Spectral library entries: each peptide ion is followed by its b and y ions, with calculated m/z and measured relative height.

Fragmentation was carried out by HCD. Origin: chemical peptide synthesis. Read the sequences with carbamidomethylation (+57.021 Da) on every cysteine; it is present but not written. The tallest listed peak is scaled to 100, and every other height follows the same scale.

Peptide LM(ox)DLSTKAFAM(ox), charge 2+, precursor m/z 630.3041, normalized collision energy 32
166.053;100 [y1]  237.090;50 [y2]
261.127;47 [b2]  376.154;98 [b3]
384.159;11 [y3]  455.196;10 [y4]
489.238;10 [b4]  573.762;7 [y10++]
583.291;19 [y5]  684.339;26 [y6]
771.371;74 [y7]  876.450;11 [b8]
884.455;29 [y8]  999.482;76 [y9]
1023.518;9 [b9]  1094.555;6 [b10]

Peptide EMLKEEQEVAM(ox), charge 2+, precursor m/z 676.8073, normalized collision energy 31
166.053;85 [y1]  237.090;100 [y2]
261.090;9 [b2]  336.159;8 [y3]
374.174;3 [b3]  444.710;1 [b7++]
465.201;2 [y4]  502.269;3 [b4]
509.232;6 [b8++]  631.312;5 [b5]
760.355;6 [b6]  888.413;6 [b7]
979.440;2 [y8]  1017.456;15 [b8]
1092.524;3 [y9]  1116.524;9 [b9]
1187.561;6 [b10]

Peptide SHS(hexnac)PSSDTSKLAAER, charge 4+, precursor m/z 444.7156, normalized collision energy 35
175.119;33 [y1]  225.098;100 [b2]
344.211;3 [y6++]  375.199;7 [y3]
438.251;5 [y8++]  446.236;54 [y4]
539.280;13 [y10++]  559.320;55 [y5]
582.796;11 [y11++]  631.323;28 [y12++]
665.810;4 [b11++]  687.415;13 [y6]
774.447;24 [y7]  875.495;14 [y8]
990.521;6 [y9]  1077.553;15 [y10]
1164.585;20 [y11]

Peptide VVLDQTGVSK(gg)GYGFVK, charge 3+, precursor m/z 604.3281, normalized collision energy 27
147.113;6 [y1]  199.144;39 [b2]
246.181;5 [y2]  312.228;2 [b3]
393.250;2 [y3]  450.271;8 [y4]
456.751;3 [y7++]  500.267;8 [y8++]
571.314;1 [b10++]  578.311;2 [y10++]
613.334;3 [y5]  628.835;6 [y11++]
670.356;20 [y6]  692.865;12 [y12++]
713.383;3 [b7]  750.378;30 [y13++]
806.920;100 [y14++]  856.454;16 [y15++]
912.494;6 [y7]  999.526;23 [y8]
1098.594;4 [y9]  1155.616;14 [y10]
1256.663;8 [y11]

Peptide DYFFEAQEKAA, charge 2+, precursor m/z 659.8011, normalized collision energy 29
161.092;18 [y2]  279.098;100 [b2]
289.187;25 [y3]  418.230;15 [y4]
426.166;45 [b3]  447.222;3 [y8++]
520.756;8 [y9++]  546.288;14 [y5]
573.234;5 [b4]  617.325;36 [y6]
702.277;4 [b5]  746.368;41 [y7]
773.314;5 [b6]  893.436;51 [y8]
901.373;2 [b7]  1030.415;4 [b8]
1040.505;27 [y9]

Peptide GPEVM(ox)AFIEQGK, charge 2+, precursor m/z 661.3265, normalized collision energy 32
147.113;7 [y1]  155.081;61 [b2]
204.134;25 [y2]  284.124;100 [b3]
332.193;30 [y3]  383.193;15 [b4]
461.235;42 [y4]  470.234;3 [y8++]
519.768;3 [y9++]  530.228;7 [b5]
574.320;28 [y5]  601.265;4 [b6]
632.816;12 [y11++]  721.388;34 [y6]
748.333;5 [b7]  792.425;55 [y7]
861.417;3 [b8]  939.460;46 [y8]
990.460;2 [b9]  1038.529;19 [y9]
1167.571;9 [y10]